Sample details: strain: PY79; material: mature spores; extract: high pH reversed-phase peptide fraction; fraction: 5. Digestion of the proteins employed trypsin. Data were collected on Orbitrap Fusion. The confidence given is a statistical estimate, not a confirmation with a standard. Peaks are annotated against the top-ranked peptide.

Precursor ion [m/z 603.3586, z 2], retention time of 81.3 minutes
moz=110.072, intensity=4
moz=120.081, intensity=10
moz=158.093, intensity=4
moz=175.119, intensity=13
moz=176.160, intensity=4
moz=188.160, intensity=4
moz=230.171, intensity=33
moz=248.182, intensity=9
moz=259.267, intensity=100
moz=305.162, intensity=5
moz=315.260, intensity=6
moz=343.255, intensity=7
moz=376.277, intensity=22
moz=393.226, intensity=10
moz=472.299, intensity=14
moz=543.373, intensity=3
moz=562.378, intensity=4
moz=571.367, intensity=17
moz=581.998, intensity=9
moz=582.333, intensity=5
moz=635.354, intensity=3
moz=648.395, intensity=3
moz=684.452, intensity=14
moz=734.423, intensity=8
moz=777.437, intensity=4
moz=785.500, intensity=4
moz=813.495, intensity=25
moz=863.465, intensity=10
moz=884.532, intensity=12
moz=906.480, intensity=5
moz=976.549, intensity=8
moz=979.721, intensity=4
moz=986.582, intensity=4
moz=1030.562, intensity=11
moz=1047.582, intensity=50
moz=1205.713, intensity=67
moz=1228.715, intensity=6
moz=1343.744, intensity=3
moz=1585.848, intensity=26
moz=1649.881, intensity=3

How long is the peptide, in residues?
8 residues in total.

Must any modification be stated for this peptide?
Modified: yes (a TMT 6/10/11-plex tag on the N-terminus).

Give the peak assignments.
immonium F 120.08, y(1)-NH3 158.09, y(1) 175.12, tag ion 230.17, y(2)-NH3 305.16, a(1) 315.26, b(1) 343.26, y(3) 393.23, b(2) 472.30, a(3) 543.37, b(3) 571.37, y(5) 635.35, b(4) 684.45, y(6) 734.42, a(5) 785.50, b(5) 813.50, y(7) 863.47, b(6) 884.53, prec 1205.71

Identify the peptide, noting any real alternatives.
(tmt)-LEVLEAFR
Confidence in the match: 0.99

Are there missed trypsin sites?
Zero.

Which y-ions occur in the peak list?
y1, y3, y5, y6 and y7.

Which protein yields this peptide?
DNA-directed RNA polymerase subunit beta' (rpoC, P37871), residues 210 to 217.

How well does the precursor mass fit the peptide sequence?
By calculation the m/z is 603.3582, which means an error of +0.6 ppm.